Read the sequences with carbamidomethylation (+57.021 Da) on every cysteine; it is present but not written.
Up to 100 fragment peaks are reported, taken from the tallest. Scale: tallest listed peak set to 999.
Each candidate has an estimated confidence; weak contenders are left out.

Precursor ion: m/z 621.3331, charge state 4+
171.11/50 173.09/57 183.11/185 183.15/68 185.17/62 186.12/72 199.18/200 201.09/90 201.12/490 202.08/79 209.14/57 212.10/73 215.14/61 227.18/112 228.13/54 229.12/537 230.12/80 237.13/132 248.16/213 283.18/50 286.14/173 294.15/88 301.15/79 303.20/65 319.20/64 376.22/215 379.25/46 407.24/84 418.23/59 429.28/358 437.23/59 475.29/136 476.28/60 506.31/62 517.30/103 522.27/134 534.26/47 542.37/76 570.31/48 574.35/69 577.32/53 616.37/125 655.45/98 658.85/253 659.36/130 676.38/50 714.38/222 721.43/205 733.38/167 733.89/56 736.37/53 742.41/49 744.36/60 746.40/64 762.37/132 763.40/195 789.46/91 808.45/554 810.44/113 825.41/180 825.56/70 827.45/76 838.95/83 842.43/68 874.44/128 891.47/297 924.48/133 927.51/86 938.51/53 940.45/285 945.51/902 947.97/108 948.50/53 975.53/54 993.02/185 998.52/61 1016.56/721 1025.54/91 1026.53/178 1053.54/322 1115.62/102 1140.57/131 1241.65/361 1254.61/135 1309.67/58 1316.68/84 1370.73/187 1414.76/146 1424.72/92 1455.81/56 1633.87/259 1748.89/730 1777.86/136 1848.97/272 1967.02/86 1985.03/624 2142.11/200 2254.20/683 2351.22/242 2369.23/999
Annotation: 248.16 (y2), 319.20 (y3), 376.22 (y4), 475.29 (y5), 574.35 (y6), 721.43 (y7), 808.45 (y8), 945.51 (y9), 1016.56 (y10), 1115.62 (y11), 1316.68 (y13), 658.85 (y13++), 1633.87 (y16), 1748.89 (y17), 924.48 (y18++), 1985.03 (y19), 993.02 (y19++), 714.38 (y21+++), 2254.20 (y22), 2369.23 (y23), 229.12 (b2), 1053.54 (b10), 733.89 (b14++), 927.51 (y9-H2O), 1967.02 (y19-H2O), 2351.22 (y23-H2O), 201.12 (a2), 1025.54 (a10), 1241.65 (parent++), 171.11 (internal LG), 173.09 (internal AT), 202.08 (internal SN), 209.14 (internal VH-CO), 228.13 (internal VGA), 237.13 (internal VH), 286.14 (internal DLG), 294.15 (internal GVH), 301.15 (internal SNV), 407.24 (internal LGVH)
Best match: IDLGVHVDGFISNVAHSFVVGATK
Probability correct: 99%
Next best: none close
PTMs: none; Chemical formula: C113H176N30O33; Calculated monoisotopic mass: 2481.3016 Da; Precursor error: +0.7 ppm; Source protein: Proliferation-associated 2G4, b (pa2g4b, Q6PHD8); Position in protein: 108-131; Organism: Danio rerio

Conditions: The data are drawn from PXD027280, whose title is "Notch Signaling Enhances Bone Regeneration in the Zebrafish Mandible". The material is from Danio rerio. The study asks how Notch signaling affects bone regeneration after mandibular injury in zebrafish, using pharmacological Notch inhibition and conditional transgenic Notch stimulation. Proteomics of the regenerating mandible tissue was used to examine how Notch shapes the metabolic landscape of the callus. The sample: material: regenerating mandible tissue. Peptides were produced with trypsin as the protease. The experiment used Q Exactive HF as its mass spectrometer. Processing: isotope clusters collapsed and converted to charge 1; other peaks left as measured.